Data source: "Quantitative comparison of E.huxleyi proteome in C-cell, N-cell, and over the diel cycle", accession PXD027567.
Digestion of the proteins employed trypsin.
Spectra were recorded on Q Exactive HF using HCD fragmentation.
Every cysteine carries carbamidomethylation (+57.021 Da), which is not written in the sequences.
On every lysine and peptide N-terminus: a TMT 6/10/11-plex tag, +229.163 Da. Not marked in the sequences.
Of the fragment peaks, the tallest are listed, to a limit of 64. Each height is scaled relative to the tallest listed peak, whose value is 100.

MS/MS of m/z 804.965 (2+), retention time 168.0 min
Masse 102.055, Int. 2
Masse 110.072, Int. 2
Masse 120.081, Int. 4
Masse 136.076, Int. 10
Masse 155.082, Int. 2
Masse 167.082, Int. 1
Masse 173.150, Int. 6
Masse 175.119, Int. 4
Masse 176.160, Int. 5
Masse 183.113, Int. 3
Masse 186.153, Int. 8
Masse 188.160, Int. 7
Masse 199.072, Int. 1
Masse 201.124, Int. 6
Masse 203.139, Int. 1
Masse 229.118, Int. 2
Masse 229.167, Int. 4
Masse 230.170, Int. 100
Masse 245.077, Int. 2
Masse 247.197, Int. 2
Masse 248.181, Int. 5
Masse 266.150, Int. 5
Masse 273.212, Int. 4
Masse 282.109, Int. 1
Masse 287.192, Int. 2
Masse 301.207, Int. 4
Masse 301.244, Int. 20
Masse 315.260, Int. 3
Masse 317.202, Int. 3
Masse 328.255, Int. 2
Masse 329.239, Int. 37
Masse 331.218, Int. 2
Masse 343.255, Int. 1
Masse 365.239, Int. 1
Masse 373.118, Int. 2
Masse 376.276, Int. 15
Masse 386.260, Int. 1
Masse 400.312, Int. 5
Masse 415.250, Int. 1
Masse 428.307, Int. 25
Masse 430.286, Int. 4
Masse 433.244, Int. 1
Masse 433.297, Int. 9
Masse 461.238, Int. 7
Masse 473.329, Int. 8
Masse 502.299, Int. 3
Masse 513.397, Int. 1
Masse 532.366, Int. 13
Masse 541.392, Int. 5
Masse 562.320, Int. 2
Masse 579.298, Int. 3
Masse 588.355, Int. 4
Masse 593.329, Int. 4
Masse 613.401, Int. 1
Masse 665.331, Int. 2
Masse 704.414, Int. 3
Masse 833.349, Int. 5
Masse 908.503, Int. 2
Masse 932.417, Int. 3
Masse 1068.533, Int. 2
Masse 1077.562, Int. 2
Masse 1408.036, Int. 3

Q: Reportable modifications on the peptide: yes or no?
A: No, none to report.

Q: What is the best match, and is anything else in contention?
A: VVICGFGDVGK [confident, 99%]

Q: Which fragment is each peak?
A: 230.170 is whole tag | 329.239 is b1 | 428.307 is b2 | 301.244 is a1 | 376.276 is y1 | 532.366 is y3 | 433.297 is y2 | 400.312 is a2 | 541.392 is b3 | 120.081 is imm F | 704.414 is y5 | 1068.533 is y8 | 1077.562 is b8 | 908.503 is y7 | 513.397 is a3

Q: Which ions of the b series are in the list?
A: b1, b2, b3 and b8.

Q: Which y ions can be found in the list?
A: y1, y2, y3, y5, y7 and y8.

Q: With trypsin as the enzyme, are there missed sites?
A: Missed sites: 0.